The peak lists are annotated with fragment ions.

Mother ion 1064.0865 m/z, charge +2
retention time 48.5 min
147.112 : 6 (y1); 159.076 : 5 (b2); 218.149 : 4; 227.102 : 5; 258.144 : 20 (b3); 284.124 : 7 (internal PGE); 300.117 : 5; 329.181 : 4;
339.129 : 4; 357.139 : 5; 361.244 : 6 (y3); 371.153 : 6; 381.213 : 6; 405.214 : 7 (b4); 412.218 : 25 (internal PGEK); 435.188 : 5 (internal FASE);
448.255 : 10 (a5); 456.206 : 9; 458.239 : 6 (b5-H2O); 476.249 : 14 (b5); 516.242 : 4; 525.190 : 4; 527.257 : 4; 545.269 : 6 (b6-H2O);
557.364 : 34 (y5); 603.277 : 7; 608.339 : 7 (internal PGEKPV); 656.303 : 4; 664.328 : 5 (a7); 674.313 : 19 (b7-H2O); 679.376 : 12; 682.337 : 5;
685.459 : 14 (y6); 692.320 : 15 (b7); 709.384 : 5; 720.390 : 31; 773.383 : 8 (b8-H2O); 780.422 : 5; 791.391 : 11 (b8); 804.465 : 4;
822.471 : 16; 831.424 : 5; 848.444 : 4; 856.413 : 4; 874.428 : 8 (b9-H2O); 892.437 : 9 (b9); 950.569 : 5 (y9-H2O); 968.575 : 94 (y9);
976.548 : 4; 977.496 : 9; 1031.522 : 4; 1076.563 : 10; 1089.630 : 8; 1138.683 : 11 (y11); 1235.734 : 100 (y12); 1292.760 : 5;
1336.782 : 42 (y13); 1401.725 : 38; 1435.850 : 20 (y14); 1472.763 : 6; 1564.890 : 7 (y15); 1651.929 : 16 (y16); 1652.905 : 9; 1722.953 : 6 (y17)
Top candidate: TGVFASEVTPGIPGEKPVTIK
Confidence: 99%
Modified residues: none; Monoisotopic mass: 2126.1623 Da; Mass error: -1.8 ppm; Matched intensity: 68%; Bonds covered: 14 of 20; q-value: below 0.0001; From protein: FAD/NAD(P)-binding domain-containing protein (PTTT1_LOCUS20567, A0A8J9T2D6); Taxon: Phaeodactylum tricornutum; Measured neutral mass: 2126.158 Da; Order not fixed by the main ion series: T1-G2, G11-I12, P13-E15, P17-V18, T19-I20
Probably mixed in: LANGPSDAPEVVEQPELYAK (2+), giving y2 218.149, y3 381.213, y6 720.390, y7 848.444, y8 977.496, y9 1076.563, y12 1401.725, y13 1472.763

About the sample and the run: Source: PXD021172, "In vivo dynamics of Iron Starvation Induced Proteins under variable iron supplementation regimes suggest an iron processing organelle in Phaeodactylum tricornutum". The origin of the sample is Phaeodactylum tricornutum. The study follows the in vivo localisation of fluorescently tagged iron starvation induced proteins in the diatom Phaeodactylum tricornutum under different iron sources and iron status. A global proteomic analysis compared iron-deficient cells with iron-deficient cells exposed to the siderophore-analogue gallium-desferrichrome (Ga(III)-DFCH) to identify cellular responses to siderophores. Sample conditions: material: cells. The digesting enzyme was trypsin. Acquisition was done on Q Exactive Plus.